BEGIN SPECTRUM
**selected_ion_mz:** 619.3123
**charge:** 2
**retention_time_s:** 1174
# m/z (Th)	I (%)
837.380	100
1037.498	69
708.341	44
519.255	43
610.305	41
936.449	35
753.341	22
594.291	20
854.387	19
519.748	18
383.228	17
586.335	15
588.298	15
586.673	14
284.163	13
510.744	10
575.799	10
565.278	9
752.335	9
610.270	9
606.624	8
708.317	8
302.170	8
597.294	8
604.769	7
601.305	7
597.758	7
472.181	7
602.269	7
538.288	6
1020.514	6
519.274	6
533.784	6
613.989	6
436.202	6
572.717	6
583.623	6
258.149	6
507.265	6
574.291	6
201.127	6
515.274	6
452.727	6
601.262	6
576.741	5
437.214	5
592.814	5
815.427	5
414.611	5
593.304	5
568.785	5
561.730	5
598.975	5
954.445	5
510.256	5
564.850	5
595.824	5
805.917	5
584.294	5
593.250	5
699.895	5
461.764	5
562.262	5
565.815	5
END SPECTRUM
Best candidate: TVTVENSQGFR (prob. 0.99)
Modifications: none
Monoisotopic mass: 1236.6099 Da
Precursor mass error: +0.1 ppm
Explained intensity: 52%
Neutral mass: 1236.610 Da
Cleavage: one end was not made by the enzyme
Peak assignments:
y7: 837.380
y9: 1037.498
y6: 708.341
y9^2: 519.255
prec-H2O^2: 610.305
y8: 936.449
y5: 594.291
b4-H2O: 383.228
b3-H2O: 284.163
y9-NH3^2: 510.744
b3: 302.170
y4: 507.265
y10^2: 568.785

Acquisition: Organism of origin: Bos taurus. Recorded for this sample: material: feces; setting: rewilded free-ranging herd, forest and coastal foraging; extract: microbial cell protein, in-gel tryptic digest. Proteins were proteolysed with trypsin. Acquisition was done on timsTOF Pro.